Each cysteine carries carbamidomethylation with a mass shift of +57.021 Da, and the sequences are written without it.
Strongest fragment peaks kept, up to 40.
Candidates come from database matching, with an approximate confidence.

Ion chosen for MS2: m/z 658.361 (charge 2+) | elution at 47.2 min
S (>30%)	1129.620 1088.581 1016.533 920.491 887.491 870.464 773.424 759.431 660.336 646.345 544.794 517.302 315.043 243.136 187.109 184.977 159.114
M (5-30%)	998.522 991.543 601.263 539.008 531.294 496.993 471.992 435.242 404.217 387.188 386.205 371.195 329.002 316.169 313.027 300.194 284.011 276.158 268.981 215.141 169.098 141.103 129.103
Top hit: SVLEQLELQEK (99%)
Mods: none
Molecular formula: C57H98N14O21
Calculated mass: 1314.7031 Da
Matched intensity: 57%
Bond coverage: 8 of 10
From protein: Transcription initiation factor TFIID subunit 7-like (TAF7L, Q5H9L4)
Position in protein: 433-443
Taxon: Homo sapiens
Measured neutral mass: 1314.707 Da
Peaks accounted for: 159.114 a2, 187.109 b2, 1016.533 y8, 759.431 y6, 887.491 y7, 1129.620 y9, 646.345 y5, 517.302 y4, 243.136 int. LE, 870.464 y7-NH3, 371.195 int. LEQ, 215.141 int. LE-CO, 169.098 b2-H2O, 300.194 b3, 404.217 y3, 276.158 y2, 387.188 y3-NH3, 386.205 y3-H2O, 998.522 y8-H2O, 435.242 y7-H2O²⁺, 129.103 y1-H2O

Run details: The sample originates from Homo sapiens. Fragmentation was done with HCD.